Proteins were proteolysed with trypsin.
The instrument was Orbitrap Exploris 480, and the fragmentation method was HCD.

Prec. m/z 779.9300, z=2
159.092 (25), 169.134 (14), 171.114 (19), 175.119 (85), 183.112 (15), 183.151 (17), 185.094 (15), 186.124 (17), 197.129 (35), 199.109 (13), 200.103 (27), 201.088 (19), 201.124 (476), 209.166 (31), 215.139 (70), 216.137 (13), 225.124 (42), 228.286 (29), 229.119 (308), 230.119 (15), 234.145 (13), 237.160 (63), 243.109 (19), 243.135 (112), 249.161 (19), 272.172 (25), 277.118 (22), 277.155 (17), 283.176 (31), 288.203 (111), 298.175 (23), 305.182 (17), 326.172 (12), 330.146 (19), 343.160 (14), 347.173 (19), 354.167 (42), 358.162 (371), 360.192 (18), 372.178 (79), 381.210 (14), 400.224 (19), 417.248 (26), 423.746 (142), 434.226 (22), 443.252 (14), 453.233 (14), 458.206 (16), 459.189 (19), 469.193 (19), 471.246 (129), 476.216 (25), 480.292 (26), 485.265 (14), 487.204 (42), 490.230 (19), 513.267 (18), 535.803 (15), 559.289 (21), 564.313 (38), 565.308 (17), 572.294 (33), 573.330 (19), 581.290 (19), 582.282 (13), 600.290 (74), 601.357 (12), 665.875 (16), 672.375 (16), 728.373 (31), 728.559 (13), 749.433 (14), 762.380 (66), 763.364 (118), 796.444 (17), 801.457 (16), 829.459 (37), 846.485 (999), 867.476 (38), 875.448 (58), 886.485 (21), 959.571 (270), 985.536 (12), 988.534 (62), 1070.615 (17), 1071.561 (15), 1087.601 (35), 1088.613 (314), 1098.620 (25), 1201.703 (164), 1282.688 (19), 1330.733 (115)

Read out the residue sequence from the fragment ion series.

The precursor has m/z 779.9300 and charge 2+, which gives a neutral mass of 1557.845 Da.

Take water plus a proton (19.018) as the start and read the y series from the C-terminus:
y1 175.119: +156.101 = R
y2 288.203: +113.084 = L/I
y3 417.248: +129.045 = E
y4 564.313: +147.065 = F
y5 749.433: +185.120 = K(+57.02)
y6 846.485: +97.052 = P
y7 959.571: +113.086 = L/I
y8 1088.613: +129.042 = E
y9 1201.703: +113.090 = L/I
y10 1330.733: +129.030 = E
Intact peptide (MH+) less the final y ion: 228.12 = a mass that would fit D + L/I, or E + V

The b-ion series, read from the N-terminus, with a start of 1.007 (one proton):
b2 229.119: +228.112 = a mass that would fit D + L/I, or E + V, or M + P
b3 358.162: +129.043 = E
b4 471.246: +113.084 = L/I
b5 600.290: +129.044 = E

The steps fix <gap 228.112>ELELPK[Carbamidomethyl]FELR, where a mass stands for residues that they leave open. Read L as L or I.

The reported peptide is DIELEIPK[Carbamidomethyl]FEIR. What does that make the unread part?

Gap 228.112 -> DI (228.111)
Calculated mass 1557.840 Da; observed 1557.845 Da.

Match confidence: strong, 90%
Annotated peaks: 175.12: y1, 201.12: a2, 215.14: internal IE-CO, 225.12: internal IE-H2O, 229.12: b2, 243.14: internal IE, 277.12: internal FE, 283.18: internal PK[Carbamidomethyl], 288.20: y2, 354.17: internal ELE-H2O, 358.16: b3, 372.18: internal ELE, 400.22: y3-NH3, 417.25: y3, 423.75: y6(2+), 443.25: a4, 453.23: b4-H2O, 471.25: b4, 480.29: y7(2+), 485.27: internal IELE, 535.80: y8-H2O(2+), 559.29: internal PK[Carbamidomethyl]FE, 564.31: y4, 572.29: a5, 582.28: b5-H2O, 600.29: b5, 601.36: y9(2+), 665.88: y10(2+), 672.38: internal PK[Carbamidomethyl]FEI, 749.43: y5, 829.46: y6-NH3, 846.49: y6, 959.57: y7, 1088.61: y8, 1201.70: y9, 1330.73: y10